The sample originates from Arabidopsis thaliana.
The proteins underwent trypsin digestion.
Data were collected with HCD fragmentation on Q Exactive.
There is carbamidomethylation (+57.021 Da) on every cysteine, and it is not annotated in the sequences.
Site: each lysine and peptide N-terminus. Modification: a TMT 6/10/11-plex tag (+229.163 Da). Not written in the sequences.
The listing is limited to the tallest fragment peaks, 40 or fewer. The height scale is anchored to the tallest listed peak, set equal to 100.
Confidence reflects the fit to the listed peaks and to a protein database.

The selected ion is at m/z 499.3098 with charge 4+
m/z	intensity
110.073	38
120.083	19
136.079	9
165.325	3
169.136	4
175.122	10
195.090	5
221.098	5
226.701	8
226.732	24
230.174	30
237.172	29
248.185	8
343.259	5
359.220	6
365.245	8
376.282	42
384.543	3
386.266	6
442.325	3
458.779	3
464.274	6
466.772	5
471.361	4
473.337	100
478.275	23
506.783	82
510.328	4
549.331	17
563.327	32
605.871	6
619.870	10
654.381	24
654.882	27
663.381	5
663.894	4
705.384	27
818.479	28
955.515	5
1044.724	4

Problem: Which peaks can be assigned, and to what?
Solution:
mz,ion
376.282,y1 +K
473.337,y2 +P
237.172,y2++
705.384,b4
818.479,b5 +L
478.275,b6++ +H
506.783,b7++ +G
563.327,b8++ +L
619.870,b9++ +I
663.381,b10++ +S
654.381,b10-H2O++
654.882,b10-NH3++
195.090,int HG
110.073,imm(H)
120.083,imm(F)
230.174,tag ion

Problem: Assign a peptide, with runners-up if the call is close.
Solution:
* FVNDLHGLISPVPK - 0.99

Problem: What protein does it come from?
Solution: Peroxisomal membrane protein 11D (PEX11D, O80845), residues 66 to 79; it is shared, with other genes numbering 2.

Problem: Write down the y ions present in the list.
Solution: y1 and y2.

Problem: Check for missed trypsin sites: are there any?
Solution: No missed sites.